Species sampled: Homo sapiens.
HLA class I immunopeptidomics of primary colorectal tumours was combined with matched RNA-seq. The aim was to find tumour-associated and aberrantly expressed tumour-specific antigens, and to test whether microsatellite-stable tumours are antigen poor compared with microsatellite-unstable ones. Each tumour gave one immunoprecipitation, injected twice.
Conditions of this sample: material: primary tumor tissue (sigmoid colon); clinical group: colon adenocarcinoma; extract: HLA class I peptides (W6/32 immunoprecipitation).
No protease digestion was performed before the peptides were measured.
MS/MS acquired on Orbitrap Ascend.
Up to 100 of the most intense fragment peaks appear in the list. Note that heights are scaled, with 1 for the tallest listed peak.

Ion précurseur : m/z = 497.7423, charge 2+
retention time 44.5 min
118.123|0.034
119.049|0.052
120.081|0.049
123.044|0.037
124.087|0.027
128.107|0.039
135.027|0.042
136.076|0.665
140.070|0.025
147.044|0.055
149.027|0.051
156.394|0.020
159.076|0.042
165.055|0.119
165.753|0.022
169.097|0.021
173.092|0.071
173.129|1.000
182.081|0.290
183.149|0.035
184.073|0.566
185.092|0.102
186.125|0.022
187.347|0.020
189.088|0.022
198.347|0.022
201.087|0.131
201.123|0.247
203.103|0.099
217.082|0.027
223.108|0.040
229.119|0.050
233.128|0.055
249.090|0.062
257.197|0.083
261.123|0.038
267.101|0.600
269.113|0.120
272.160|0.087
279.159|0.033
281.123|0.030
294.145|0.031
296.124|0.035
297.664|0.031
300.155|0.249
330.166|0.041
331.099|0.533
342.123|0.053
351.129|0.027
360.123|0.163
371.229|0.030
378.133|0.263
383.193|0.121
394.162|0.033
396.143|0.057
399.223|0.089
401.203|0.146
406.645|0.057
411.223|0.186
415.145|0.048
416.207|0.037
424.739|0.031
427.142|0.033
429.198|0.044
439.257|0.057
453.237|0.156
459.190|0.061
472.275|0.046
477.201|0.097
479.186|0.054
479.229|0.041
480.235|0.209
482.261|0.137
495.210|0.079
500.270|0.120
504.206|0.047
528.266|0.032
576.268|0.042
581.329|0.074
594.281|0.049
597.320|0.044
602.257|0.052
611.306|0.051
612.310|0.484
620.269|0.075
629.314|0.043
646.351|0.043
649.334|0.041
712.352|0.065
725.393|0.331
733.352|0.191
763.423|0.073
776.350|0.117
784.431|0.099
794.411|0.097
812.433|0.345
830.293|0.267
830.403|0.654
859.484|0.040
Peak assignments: 267.101 (y2), 396.143 (y3), 495.210 (y4), 594.281 (y5), 201.123 (b2), 272.160 (b3), 401.203 (b4), 500.270 (b5), 203.103 (y2-CH4SO), 249.090 (y2-H2O), 378.133 (y3-H2O), 477.201 (y4-H2O), 576.268 (y5-H2O), 776.350 (y7-H2O), 383.193 (b4-H2O), 482.261 (b5-H2O), 581.329 (b6-H2O), 173.129 (a2), 472.275 (a5), 300.155 (int. VAE), 330.166 (int. VET), 399.223 (int. VAEV)
Rank 1: TVAEVVETM[+15.9949]
Match confidence: confident, 99%
Modifications: oxidation on M9; Formula: C41H71N9O17S; Explained intensity: 32%; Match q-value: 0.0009; Protein match: Vinculin (VCL, P18206); Position in protein: 146-154; Organism: Homo sapiens; Order not fixed by the main ion series: T1-V2, T8-M9